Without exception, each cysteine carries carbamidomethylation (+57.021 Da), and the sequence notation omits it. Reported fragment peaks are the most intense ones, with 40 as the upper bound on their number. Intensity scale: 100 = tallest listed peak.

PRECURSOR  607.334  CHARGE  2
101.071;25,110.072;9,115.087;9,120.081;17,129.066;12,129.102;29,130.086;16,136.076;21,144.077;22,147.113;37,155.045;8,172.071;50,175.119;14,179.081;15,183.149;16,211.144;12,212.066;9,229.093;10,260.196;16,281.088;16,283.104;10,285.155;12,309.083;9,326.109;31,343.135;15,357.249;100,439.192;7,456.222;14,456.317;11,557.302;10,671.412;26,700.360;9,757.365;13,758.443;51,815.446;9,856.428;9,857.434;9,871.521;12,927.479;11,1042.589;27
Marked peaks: 101.071 = imm(Q), 129.102 = y1-H2O, 130.086 = y1-NH3, 144.077 = a1, 147.113 = y1, 172.071 = b1, 183.149 = int(PL-CO), 211.144 = int(PL), 212.066 = b2-NH3, 229.093 = b2, 260.196 = y2, 285.155 = int(GNL), 326.109 = b3-NH3, 343.135 = b3, 357.249 = y3, 439.192 = b4-NH3, 456.222 = b4, 456.317 = y4, 671.412 = y6, 758.443 = y7, 871.521 = y8, 1042.589 = y10
Ranked matches: {"[Carbamyl]-QGNLSSQVPLK": "99%"}
Modifications: carbamylation on the N-terminus
Elemental formula: C51H88N16O18
Matched intensity: 72%
Cleavages seen: 9 of 10
Observed mass: 1212.653 Da
Stretches of unproven order: S6-Q7

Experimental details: Taxonomy: Homo sapiens. For digestion, trypsin was used. Fragmented using HCD.